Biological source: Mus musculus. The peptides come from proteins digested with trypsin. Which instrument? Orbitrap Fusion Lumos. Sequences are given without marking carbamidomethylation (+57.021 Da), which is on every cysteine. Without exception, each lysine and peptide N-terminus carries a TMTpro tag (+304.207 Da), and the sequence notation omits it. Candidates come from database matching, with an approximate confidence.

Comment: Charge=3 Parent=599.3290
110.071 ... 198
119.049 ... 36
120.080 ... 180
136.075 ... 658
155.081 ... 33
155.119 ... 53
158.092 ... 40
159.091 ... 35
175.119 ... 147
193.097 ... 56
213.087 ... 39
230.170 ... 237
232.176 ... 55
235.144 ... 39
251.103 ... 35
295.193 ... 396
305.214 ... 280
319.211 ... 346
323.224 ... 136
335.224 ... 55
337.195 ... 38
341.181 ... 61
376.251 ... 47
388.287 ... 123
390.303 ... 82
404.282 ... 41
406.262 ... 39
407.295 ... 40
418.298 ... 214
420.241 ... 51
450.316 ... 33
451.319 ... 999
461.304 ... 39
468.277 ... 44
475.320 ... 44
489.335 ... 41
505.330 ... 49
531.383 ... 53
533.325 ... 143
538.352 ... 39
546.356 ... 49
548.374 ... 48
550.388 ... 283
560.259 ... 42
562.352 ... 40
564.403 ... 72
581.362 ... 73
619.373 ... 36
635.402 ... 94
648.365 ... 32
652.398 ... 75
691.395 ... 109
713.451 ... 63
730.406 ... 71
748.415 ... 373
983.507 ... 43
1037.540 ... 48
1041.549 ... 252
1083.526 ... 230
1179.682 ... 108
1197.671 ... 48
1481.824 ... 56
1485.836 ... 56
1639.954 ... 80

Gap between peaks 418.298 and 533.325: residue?
The step is 115.027; aspartate (D) has residue mass 115.027 and matches it.

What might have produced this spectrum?
LDGTGYGDYVK 99%

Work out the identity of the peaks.
imm(Y)	136.075
cleaved tag	305.214
a1	390.303
b1	418.298
y1	451.319
a2	505.330
b2	533.325
y2	550.388
a3	562.352
b4	691.395
y3	713.451
b5-18	730.406
b5	748.415
b8	1083.526

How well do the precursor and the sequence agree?
The expected m/z is 599.3289, making the error +0.1 ppm.